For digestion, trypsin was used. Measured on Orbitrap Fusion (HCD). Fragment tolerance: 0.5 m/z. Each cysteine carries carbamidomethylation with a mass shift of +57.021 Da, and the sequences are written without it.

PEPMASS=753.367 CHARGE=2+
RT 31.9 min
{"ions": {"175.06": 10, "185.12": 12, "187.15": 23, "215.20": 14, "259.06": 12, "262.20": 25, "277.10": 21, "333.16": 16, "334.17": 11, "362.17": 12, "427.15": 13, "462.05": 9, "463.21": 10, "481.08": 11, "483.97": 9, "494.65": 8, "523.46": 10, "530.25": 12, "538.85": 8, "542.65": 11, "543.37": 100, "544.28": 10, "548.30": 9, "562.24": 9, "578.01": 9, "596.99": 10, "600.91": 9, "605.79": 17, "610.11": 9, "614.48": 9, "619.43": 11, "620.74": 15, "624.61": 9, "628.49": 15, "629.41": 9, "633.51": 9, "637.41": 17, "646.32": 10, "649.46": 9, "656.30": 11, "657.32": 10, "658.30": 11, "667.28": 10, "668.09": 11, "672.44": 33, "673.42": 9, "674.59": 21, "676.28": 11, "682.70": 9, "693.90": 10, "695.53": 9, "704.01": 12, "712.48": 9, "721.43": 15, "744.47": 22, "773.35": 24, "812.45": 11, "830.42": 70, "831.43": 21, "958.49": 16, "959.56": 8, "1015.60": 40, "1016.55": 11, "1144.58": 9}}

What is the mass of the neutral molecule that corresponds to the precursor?
Applying (m/z − 1.00728) × 2 yields 1504.719 Da.

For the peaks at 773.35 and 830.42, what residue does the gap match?
The spacing comes out at 57.07. That corresponds to glycine (G), residue mass 57.02.

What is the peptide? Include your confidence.
TLM(+15.99)EGQGTEPLASR, 99%

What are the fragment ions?
175.06  y1
187.15  a2
215.20  b2
262.20  y2
333.16  y3
362.17  b3
463.21  a4
530.25  b5-18
543.37  y5
544.28  y5 M+1
548.30  b5
646.32  y12^2
658.30  b6-18
672.44  y6
673.42  y6 M+1
676.28  b6
744.47  precursor-18^2
773.35  y7
812.45  y8-18
830.42  y8
831.43  y8 M+1
958.49  y9
959.56  y9 M+1
1015.60  y10
1016.55  y10 M+1
1144.58  y11

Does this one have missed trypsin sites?
None were missed.

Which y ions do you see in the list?
y1, y2, y3, y5, y6, y7, y8, y9, y10, y11 and y12.

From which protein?
Histidine phosphotransferase (NS258_14625, A0A147J614, Sphingomonas sanguinis), residues 164 to 177 (not unique: other genes encoding it, 1).